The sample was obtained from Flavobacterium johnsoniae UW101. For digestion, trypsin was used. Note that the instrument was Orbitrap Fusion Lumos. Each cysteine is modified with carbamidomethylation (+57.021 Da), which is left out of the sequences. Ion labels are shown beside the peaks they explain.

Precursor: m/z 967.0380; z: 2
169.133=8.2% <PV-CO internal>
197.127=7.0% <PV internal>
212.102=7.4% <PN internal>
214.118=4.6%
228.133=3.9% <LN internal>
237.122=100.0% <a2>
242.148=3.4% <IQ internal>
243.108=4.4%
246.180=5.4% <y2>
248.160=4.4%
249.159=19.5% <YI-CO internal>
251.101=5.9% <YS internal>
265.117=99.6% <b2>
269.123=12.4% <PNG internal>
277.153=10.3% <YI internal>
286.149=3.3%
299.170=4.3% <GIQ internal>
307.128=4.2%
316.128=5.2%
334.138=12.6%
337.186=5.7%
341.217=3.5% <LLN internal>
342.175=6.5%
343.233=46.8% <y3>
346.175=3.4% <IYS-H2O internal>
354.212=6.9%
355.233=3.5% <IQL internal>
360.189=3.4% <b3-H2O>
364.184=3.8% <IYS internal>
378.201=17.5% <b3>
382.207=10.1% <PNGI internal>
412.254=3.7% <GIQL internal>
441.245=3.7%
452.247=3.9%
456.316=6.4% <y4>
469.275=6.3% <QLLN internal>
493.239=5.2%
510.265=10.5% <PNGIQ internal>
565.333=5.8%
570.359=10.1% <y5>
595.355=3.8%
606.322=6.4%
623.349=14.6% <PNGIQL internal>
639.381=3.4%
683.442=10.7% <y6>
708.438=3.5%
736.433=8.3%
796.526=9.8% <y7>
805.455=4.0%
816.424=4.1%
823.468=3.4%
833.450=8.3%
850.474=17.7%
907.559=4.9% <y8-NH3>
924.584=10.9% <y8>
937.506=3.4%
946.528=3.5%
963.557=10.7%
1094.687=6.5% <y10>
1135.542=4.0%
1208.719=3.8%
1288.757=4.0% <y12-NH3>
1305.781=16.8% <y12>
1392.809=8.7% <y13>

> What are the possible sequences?
TYIYSPNGIQLLNIPVK - 0.99

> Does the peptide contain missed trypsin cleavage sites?
None.